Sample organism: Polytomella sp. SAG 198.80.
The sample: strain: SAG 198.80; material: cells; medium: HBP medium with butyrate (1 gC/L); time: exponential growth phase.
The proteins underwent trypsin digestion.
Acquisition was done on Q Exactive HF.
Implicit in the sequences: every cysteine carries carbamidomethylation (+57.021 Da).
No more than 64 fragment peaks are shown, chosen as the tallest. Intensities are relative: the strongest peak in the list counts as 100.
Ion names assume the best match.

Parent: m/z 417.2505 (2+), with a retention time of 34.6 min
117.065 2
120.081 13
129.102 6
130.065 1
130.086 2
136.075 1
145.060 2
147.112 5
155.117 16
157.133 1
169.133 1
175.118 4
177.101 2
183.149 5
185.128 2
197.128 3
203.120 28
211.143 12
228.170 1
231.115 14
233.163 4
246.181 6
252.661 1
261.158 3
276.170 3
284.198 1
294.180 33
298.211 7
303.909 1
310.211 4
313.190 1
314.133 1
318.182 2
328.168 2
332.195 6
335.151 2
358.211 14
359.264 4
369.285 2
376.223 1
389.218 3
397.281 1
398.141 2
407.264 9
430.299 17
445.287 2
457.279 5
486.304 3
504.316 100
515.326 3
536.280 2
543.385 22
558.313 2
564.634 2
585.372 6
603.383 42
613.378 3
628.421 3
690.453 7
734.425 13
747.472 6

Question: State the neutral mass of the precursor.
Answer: 832.486 Da, found by subtracting 1.00728 from the m/z and multiplying the difference by 2.

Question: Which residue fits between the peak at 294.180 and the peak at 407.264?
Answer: Difference 113.084, in line with leucine or isoleucine (L/I) (residue mass 113.084).

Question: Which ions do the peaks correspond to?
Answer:
120.081	immonium F
129.102	y1-H2O
130.086	y1-NH3
147.112	y1
169.133	internal VP-CO
183.149	internal PL-CO
197.128	internal VP
203.120	a2
211.143	internal PL
231.115	b2
233.163	internal LF-CO
252.661	y4 2+
261.158	internal LF
276.170	y2-H2O
294.180	y2
310.211	internal VPL
328.168	internal MVP
358.211	internal PLF
407.264	y3
457.279	internal VPLF
486.304	y4-H2O
504.316	y4
603.383	y5
734.425	y6

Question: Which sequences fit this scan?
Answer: VMVPLFK, 0.99
Apparently also in the isolation window: SGFLALVK, 2+, precursor 417.76. Ions: b2 145.060, y2 246.181, y3 359.264, y4 430.299, y5 543.385, y6 690.453, y7 747.472